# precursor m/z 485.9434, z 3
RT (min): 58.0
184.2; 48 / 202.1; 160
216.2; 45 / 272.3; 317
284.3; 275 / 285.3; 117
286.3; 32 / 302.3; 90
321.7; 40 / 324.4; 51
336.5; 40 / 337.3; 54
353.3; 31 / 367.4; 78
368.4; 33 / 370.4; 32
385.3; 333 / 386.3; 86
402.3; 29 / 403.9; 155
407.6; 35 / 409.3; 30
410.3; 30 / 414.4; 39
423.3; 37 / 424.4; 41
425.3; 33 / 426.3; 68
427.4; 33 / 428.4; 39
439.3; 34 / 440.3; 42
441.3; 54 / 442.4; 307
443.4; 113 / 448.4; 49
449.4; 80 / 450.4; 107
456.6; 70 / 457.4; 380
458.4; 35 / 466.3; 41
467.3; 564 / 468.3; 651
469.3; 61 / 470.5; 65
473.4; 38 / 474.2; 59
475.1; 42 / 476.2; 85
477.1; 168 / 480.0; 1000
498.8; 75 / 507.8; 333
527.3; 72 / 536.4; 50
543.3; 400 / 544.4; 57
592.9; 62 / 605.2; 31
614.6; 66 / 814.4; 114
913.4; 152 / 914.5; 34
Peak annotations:
y2 +PR 272.3
y3 +L 385.3
y4 +G 442.4
y5 +T 543.3
y12++ 614.6
b5 527.3
b8 +TDA 814.4
b9 +V 913.4
b9++ 457.4
b10++ +T 507.8
b11++ +G 536.4
b12++ +L 592.9
precursor-H2O+++ 480.0
y3 M+1 386.3
y4 M+1 443.4
y5 M+1 544.4
b9 M+1 914.5
Call: IDIKGTDAVTGLPR (99%)
PTMs: none
Monoisotopic mass: 1454.8093 Da
Precursor error: -0.6 ppm
Explained intensity: 49%
Bonds covered: 7 of 13
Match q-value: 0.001
From protein: Cell shape-determining protein MreB (mreB, O51657)
Residues whose order the peaks leave open: I1-D2, I3-G5, T6-A8, P13-R14

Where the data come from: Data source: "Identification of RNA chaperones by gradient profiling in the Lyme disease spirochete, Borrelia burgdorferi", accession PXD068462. The sample derives from Borreliella burgdorferi. Cell lysate separated on 10-40% glycerol gradient into 20 fractions; filter-aided SDS/urea digestion with trypsin, C18 desalting; nanoAcquity BEH C18 nanoLC, LTQ Orbitrap Velos, top-10 data-dependent CID, label-free. Conditions of this sample: run type: fraction series; strain: B31-5A4; material: cell lysate; medium: BSK-II medium; extract: glycerol gradient 10-40% fraction; fraction: fraction 7. Digestion of the proteins employed trypsin. Peptides were fragmented with CID and the spectra were recorded on LTQ Orbitrap Velos. Fragments were measured at unit resolution, so match them within 0.5 m/z.